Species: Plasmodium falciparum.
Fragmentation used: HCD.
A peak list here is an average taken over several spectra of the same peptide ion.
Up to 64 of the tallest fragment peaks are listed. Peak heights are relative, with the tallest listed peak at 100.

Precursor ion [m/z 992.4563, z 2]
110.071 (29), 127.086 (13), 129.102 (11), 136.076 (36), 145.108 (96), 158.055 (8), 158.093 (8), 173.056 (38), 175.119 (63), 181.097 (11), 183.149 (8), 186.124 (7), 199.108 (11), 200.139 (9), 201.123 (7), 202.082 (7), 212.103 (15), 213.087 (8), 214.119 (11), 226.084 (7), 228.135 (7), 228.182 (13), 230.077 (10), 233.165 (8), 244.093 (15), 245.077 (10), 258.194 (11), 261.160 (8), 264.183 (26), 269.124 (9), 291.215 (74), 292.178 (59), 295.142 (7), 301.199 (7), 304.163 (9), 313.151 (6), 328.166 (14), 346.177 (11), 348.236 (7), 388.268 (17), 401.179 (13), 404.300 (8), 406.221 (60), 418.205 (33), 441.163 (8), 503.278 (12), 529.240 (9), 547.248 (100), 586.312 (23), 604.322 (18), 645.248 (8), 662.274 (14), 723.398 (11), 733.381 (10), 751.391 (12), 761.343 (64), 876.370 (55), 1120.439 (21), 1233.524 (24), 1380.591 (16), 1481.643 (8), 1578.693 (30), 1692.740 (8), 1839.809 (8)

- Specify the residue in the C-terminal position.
  It is arginine (R).

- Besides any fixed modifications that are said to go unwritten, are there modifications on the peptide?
  Yes, list an iTRAQ 4-plex tag on the N-terminus.

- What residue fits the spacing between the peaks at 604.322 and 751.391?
  The separation is 147.069, consistent with phenylalanine (F) at residue mass 147.068.

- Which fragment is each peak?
  175.119 (y1), 304.163 (y2), 418.205 (y3), 547.248 (y4), 662.274 (y5), 761.343 (y6), 876.370 (y7), 1120.439 (y9), 1233.524 (y10), 1380.591 (y11), 1481.643 (y12), 1578.693 (y13), 1692.740 (y14), 292.178 (b1), 406.221 (b2), 503.278 (b3), 604.322 (b4), 751.391 (b5), 158.093 (y1-NH3), 401.179 (y3-NH3), 529.240 (y4-H2O), 645.248 (y5-NH3), 586.312 (b4-H2O), 733.381 (b5-H2O), 264.183 (a1), 723.398 (a5), 181.097 (int. PT-H2O), 199.108 (int. PT), 212.103 (int. NP), 226.084 (int. EN-H2O), 233.165 (int. FL-CO), 244.093 (int. EN), 245.077 (int. ED), 261.160 (int. FL), 295.142 (int. NPT-H2O), 313.151 (int. NPT), 328.166 (int. PTF-H2O), 346.177 (int. PTF), 145.108 (tag ion)

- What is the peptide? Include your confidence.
  [iTRAQ4plex]-FNPTFLEDDVDENER
Est. probability: 0.99

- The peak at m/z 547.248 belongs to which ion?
  For m/z 547.248, the assignment is y4: the last 4 residues (ENER), charge 1+.

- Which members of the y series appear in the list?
  y1, y2, y3, y4, y5, y6, y7, y9, y10, y11, y12, y13 and y14.

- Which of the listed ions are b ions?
  b1, b2, b3, b4 and b5.